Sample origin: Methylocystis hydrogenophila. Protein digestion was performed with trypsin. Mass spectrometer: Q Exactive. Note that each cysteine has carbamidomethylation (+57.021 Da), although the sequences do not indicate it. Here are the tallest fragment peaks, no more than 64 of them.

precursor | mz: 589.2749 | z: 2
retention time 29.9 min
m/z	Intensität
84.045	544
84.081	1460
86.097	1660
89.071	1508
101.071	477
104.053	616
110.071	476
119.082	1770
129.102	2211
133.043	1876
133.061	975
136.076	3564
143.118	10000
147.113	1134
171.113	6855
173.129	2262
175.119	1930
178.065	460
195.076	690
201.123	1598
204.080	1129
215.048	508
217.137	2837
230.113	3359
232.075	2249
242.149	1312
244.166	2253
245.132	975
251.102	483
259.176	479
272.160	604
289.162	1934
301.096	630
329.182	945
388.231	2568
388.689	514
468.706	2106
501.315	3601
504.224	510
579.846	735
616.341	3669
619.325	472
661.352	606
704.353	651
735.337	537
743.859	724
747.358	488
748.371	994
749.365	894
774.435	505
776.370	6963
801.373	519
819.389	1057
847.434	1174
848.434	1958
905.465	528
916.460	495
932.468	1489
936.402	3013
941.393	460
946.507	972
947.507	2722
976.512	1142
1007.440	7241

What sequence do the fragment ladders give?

Since the precursor at m/z 589.2749 has charge 2+, its neutral mass is 1176.535 Da.

y series, C-terminal end first, starting from the mass of water plus a proton (19.018):
y1 175.119: +156.101 = R
y2 289.162: +114.043 = N
y3 388.231: +99.069 = V
y4 501.315: +113.084 = L/I
y5 616.341: +115.026 = D
y6 776.370: +160.029 = C(+57.02)
y7 936.402: +160.032 = C(+57.02)
y8 1007.440: +71.038 = A
Beyond the last y ion, up to the whole peptide (MH+): 170.10 = a mass that would fit A + V, or G + L/I

Reading the b ions from the N-terminus, with a proton (1.007) as the start:
b2 171.113: +170.106 = a mass that would fit A + V, or G + L/I
b3 242.149: +71.036 = A

Putting the steps together: [170.106 Da]ACCDLVNR. This is not a full sequence. Each L may be isoleucine.

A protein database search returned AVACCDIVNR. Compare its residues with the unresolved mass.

AV weighs 170.106, for the gap of 170.106.
The peptide's calculated mass is 1176.538 Da.

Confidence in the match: secure, 99%
Annotation:
175.119	y1
289.162	y2
388.231	y3
501.315	y4
616.341	y5
776.370	y6
388.689	y6^2
936.402	y7
468.706	y7^2
1007.440	y8
504.224	y8^2
171.113	b2
242.149	b3
143.118	a2
204.080	int. AC-28
232.075	int. AC
86.097	L/I immonium
133.043	C(cam) immonium